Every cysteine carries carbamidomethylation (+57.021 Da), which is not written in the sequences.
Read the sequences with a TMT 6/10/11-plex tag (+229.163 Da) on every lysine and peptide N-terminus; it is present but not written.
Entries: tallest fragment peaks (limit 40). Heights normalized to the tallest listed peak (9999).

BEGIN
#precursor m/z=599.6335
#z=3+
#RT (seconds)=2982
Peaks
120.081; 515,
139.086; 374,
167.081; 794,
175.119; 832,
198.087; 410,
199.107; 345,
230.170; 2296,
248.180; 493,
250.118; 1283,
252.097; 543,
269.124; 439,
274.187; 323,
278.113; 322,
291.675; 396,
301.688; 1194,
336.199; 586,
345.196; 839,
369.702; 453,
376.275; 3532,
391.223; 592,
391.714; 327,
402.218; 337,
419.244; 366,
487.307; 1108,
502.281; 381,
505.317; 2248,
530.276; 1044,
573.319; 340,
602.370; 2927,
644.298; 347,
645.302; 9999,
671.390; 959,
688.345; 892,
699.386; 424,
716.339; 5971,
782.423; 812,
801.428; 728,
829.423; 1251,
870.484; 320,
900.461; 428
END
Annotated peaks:
intact tag	230.17
y3++	301.69
y4-H3PO4++	336.20
b1	345.20
y1	376.28
b2	402.22
y2-H2O	487.31
a3	502.28
y2	505.32
b3	530.28
y3	602.37
b4	645.30
y4-H3PO4	671.39
a5	688.35
b5	716.34
a6	801.43
b6	829.42
y6-H3PO4	870.48
b7	900.46
Candidates:
  DGQDAIAQS(ph)PEK, secure, 99%
Calculated mass: 1795.8759 Da | Error: +1.5 ppm | Bonds covered: 10 of 11 | Source protein: SAFB-like transcription modulator (SLTM, Q9NWH9) | Residues: 281-292

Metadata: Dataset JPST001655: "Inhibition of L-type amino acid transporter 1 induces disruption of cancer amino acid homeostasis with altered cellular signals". The sample was sourced from Homo sapiens. The sample: material: biliary tract cancer cells; strain: KKU-100; time: 15 min; extract: Fe(III)-IMAC phosphopeptide enrichment. Protease: trypsin. The peptides were measured on Q Exactive.